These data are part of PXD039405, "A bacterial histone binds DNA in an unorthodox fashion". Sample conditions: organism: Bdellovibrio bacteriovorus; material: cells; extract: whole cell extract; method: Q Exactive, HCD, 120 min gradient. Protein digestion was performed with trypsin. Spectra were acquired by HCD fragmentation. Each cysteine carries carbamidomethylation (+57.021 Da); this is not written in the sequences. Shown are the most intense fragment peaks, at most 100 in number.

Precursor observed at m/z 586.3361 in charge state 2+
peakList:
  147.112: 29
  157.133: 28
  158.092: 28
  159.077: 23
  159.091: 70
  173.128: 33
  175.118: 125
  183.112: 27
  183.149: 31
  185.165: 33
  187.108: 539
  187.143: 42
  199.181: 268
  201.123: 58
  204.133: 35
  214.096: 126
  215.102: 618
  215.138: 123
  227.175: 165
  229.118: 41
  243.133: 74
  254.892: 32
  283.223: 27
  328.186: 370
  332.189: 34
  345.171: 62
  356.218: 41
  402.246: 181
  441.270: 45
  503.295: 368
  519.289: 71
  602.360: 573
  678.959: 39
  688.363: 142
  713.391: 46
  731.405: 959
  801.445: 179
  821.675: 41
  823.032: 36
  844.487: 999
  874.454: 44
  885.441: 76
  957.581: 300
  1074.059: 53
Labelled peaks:
y(1)-17: 158.092
internal-TG: 159.077
internal-VT-28: 173.128
y(1): 175.118
internal-VT-18: 183.112
a(2): 187.108
internal-IL-28: 199.181
internal-VT: 201.123
b(2): 215.102
internal-LE-28: 215.138
internal-IL: 227.175
internal-EV: 229.118
internal-LE: 243.133
b(3): 328.186
internal-ILE: 356.218
y(4): 402.246
b(4): 441.270
y(5): 503.295
y(6): 602.360
y(7)-18: 713.391
y(7): 731.405
y(8): 844.487
Likeliest peptide: DVILEVTGGIR - firm
Modifications: none; Chemical formula: C51H90N14O17; Calculated monoisotopic mass: 1170.6608 Da; Error: -2.7 ppm; Backbone bonds with an ion: 7 of 10; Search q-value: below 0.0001; Order not fixed by the main ion series: D1-V2, G8-I10